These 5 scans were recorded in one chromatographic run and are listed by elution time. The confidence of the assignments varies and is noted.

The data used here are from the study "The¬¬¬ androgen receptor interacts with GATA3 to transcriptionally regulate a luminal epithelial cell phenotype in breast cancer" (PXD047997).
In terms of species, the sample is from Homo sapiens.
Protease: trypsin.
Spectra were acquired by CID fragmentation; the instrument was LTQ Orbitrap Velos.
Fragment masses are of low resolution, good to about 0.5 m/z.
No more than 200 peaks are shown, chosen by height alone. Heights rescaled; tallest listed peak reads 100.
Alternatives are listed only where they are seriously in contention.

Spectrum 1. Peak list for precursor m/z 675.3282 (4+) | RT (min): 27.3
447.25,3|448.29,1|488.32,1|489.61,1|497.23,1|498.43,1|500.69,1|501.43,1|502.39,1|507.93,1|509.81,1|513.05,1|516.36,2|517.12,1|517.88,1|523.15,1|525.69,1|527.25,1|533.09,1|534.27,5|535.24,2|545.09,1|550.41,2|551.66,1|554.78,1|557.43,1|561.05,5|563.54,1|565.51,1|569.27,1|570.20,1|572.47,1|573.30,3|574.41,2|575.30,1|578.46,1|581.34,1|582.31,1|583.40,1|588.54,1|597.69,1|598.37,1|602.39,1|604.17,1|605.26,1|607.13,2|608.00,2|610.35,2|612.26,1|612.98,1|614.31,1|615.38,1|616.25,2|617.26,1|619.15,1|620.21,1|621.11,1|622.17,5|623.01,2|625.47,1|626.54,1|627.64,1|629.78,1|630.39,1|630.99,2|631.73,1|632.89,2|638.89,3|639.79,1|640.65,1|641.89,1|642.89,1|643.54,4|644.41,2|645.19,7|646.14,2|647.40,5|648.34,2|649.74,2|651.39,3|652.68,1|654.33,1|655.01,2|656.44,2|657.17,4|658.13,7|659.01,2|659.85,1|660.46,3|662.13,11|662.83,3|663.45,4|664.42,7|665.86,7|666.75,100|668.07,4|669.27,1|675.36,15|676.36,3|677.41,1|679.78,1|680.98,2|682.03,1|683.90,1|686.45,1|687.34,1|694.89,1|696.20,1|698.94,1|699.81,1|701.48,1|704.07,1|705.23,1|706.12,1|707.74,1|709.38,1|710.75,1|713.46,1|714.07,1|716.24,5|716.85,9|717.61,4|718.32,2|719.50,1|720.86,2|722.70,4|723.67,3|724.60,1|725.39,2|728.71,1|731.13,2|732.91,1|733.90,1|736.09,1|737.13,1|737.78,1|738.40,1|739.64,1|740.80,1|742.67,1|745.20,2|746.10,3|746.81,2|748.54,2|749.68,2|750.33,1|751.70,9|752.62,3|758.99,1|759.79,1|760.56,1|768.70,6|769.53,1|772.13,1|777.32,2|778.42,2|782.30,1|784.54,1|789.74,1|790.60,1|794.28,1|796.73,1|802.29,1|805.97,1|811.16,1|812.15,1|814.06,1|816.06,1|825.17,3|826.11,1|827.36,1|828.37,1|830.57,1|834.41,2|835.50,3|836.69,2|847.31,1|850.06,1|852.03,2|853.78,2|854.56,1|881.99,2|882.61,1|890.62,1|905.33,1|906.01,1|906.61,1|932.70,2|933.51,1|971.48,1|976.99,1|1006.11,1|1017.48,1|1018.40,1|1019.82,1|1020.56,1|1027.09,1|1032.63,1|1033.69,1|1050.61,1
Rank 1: AREASGAPTSSKDNYLGGTSTISDNAK, probability 0.99
Peak annotations: y4 = 447.25 | y5 = 534.27 | y6 = 647.40 | y7 = 748.54 | y8 = 835.50 | b23^3 = 751.70 | b22-NH3^3 or b22-H2O^3 = 716.85 | y4 M+1 = 448.29 | y5 M+1 = 535.24 | y6 M+1 = 648.34 | y8 M+1 = 836.69

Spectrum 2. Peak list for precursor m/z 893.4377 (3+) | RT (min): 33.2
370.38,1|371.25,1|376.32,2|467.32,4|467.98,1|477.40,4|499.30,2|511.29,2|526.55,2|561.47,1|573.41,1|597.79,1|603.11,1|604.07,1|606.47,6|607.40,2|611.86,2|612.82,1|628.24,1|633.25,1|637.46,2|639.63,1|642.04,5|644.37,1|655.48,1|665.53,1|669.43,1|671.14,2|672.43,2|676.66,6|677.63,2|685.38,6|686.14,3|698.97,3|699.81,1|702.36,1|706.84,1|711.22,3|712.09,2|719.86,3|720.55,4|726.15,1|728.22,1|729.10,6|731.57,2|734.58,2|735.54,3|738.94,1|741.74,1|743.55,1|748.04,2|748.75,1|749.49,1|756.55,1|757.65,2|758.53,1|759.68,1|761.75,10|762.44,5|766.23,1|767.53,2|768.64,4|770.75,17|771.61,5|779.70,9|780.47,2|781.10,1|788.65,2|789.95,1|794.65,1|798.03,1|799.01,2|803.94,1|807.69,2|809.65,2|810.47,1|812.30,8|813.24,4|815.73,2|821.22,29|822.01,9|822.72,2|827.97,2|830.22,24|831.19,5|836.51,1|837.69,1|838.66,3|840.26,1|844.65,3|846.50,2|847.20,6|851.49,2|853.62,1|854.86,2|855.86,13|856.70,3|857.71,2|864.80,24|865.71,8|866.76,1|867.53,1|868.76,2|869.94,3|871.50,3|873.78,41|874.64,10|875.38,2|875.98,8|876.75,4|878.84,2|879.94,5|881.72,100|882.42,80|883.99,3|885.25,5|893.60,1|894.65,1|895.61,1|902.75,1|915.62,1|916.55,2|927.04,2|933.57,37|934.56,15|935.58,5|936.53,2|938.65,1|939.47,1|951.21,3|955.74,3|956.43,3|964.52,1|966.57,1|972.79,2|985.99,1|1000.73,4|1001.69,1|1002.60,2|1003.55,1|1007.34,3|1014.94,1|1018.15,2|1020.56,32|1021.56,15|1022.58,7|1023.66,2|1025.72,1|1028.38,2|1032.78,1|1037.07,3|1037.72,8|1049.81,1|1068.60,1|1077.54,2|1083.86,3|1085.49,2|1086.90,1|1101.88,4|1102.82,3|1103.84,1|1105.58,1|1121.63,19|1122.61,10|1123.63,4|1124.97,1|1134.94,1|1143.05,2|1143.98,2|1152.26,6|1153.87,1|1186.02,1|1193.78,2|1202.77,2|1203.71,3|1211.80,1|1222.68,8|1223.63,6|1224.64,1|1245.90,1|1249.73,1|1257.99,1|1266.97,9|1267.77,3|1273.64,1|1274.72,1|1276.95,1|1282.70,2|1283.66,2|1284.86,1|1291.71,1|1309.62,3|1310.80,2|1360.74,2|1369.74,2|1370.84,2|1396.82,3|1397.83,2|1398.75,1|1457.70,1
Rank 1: LGNLKLQEEGEASSTTSPTEETTQK, probability 0.99
Peak annotations: y3 = 376.32 | y4 = 477.40 | y6 = 735.54 | y8 = 933.57 | y9 = 1020.56 | y10 = 1121.63 | y11 = 1222.68 | y12 = 1309.62 | y13 = 1396.82 | y13^2 = 698.97 | y24^3 = 855.86 | b7 = 767.53 | b12^2 = 642.04 | b14^2 = 729.10 | b15^2 = 779.70 | b16^2 = 830.22 | b17^2 = 873.78 | b20^2 = 1037.07 | b22^2 = 1152.26 | b24^2 = 1266.97 | b15-H2O^2 = 770.75 | b16-H2O^2 = 821.22 | b17-H2O^2 = 864.80 | y8 M+1 = 934.56 | y9 M+1 = 1021.56 | y10 M+1 = 1122.61 | y11 M+1 = 1223.63 | y12 M+1 = 1310.80 | y13 M+1 = 1397.83

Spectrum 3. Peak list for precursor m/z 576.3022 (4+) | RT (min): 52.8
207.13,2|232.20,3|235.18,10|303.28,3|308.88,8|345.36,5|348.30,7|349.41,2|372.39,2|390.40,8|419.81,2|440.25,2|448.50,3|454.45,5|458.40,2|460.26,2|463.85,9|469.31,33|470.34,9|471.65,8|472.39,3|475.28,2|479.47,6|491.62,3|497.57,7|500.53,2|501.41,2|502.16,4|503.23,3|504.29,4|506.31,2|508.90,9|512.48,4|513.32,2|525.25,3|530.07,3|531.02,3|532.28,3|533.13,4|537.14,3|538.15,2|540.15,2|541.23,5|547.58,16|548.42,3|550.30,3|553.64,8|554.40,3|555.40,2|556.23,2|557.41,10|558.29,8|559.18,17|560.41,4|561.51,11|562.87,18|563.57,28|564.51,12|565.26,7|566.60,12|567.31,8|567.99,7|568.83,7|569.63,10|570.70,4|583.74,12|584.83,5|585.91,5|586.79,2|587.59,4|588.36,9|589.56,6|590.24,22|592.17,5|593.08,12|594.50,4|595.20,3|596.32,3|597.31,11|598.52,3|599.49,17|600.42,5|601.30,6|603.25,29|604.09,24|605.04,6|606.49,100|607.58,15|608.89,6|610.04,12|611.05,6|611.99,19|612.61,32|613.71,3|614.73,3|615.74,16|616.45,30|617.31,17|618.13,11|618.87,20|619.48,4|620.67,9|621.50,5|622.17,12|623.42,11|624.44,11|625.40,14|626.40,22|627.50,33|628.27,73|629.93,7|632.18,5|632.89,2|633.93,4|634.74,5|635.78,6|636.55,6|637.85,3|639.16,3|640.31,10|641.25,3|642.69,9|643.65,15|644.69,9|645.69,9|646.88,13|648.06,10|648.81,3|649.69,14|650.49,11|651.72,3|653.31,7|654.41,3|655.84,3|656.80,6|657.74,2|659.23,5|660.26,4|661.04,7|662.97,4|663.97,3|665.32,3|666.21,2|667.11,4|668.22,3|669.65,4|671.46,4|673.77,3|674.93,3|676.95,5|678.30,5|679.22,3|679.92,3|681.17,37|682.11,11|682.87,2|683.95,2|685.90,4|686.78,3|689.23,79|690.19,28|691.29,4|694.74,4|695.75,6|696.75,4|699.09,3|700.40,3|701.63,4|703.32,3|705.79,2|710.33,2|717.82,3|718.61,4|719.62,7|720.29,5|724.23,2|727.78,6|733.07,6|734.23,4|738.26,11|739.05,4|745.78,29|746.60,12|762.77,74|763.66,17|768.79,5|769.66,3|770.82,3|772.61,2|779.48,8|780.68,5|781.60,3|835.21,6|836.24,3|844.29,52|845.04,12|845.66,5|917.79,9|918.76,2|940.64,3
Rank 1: LETARDHVLPIDYYFPPQK, probability 0.99
Peak annotations: y4 = 469.31 | y5 = 616.45 | y6^2 = 390.40 | b11^2 = 623.42 | b12^2 = 681.17 | b13^2 = 762.77 | b14^2 = 844.29 | b15^2 = 917.79 | y4 M+1 = 470.34

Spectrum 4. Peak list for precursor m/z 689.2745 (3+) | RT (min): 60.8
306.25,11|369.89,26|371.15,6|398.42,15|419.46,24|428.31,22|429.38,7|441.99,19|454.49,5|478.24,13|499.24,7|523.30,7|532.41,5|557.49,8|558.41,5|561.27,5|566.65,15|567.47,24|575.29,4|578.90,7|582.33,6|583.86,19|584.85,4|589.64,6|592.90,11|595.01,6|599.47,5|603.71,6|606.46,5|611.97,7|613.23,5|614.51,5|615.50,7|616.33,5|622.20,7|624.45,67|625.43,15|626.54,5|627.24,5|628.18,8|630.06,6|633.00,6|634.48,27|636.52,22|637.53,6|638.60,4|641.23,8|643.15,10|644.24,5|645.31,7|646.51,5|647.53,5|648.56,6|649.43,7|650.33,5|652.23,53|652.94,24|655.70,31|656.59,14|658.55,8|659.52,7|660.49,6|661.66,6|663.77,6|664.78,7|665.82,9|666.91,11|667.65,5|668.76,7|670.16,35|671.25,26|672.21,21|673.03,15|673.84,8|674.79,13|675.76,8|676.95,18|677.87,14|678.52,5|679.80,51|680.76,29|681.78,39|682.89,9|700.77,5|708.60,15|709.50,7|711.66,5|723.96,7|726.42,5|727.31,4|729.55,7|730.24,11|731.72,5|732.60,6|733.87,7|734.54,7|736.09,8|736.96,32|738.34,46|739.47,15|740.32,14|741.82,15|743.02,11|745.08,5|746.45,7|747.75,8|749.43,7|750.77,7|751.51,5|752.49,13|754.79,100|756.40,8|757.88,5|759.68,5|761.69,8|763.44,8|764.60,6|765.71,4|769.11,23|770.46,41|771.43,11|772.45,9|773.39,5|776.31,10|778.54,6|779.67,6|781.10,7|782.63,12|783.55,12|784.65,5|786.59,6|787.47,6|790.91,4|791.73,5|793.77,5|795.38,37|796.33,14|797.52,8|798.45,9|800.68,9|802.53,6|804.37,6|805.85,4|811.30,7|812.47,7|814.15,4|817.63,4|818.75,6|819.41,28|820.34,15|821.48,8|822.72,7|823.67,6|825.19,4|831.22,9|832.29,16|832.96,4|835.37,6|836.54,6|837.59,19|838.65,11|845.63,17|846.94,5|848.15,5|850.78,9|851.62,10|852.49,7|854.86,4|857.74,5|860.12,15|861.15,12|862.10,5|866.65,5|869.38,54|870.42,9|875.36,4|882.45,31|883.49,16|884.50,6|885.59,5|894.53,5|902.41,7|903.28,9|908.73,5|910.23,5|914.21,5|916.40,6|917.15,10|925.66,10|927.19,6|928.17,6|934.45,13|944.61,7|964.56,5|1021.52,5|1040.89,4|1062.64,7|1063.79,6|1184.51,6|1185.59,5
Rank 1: SEMGPWMDSYSGPYGDMR, probability 0.99
Peak annotations: y2 = 306.25 | y4 = 478.24 | y6 = 738.34 | y6^2 = 369.89 | y7 = 795.38 | y7^2 = 398.42 | y8 = 882.45 | y11^2 = 624.45 | y15^2 = 860.12 | y16^2 = 925.66 | b7 = 819.41 | b8 = 934.45 | b10 = 1184.51 | b10^2 = 592.90 | b11^2 = 636.52 | b12-H2O^2 = 655.70 | y6 M+1 = 739.47 | y7 M+1 = 796.33 | b7 M+1 = 820.34 | y8 M+1 = 883.49 | b10 M+1 = 1185.59

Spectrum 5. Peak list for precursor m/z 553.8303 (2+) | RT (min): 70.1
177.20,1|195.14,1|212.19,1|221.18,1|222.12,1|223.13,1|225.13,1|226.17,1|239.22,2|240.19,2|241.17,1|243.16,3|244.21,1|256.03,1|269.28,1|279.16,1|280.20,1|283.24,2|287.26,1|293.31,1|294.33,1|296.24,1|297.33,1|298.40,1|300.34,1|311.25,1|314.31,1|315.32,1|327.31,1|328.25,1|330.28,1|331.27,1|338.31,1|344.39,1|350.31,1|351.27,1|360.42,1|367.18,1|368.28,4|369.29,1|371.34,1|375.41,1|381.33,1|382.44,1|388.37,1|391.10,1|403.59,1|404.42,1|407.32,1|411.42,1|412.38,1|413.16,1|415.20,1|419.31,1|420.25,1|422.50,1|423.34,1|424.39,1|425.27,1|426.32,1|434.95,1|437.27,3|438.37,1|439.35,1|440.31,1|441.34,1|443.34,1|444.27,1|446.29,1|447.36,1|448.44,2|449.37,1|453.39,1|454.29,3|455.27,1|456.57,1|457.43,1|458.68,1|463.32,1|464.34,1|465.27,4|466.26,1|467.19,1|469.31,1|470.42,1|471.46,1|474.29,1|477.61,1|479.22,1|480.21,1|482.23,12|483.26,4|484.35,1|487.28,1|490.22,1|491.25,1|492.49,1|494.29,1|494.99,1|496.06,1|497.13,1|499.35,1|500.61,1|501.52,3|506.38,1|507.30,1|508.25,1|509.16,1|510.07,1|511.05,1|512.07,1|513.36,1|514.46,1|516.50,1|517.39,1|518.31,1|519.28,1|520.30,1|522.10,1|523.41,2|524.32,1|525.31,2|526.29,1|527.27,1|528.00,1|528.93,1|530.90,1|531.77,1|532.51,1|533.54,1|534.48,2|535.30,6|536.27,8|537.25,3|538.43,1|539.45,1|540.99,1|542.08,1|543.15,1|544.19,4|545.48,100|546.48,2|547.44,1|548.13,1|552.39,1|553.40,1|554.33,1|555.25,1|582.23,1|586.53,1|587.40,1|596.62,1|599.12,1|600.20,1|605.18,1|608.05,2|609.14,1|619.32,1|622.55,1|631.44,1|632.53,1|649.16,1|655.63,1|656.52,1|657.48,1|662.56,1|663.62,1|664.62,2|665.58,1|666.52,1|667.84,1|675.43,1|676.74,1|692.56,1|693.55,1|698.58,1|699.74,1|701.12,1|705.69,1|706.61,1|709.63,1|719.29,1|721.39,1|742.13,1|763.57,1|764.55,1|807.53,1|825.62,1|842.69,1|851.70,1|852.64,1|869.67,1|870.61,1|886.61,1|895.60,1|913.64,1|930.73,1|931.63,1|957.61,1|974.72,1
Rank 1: unknown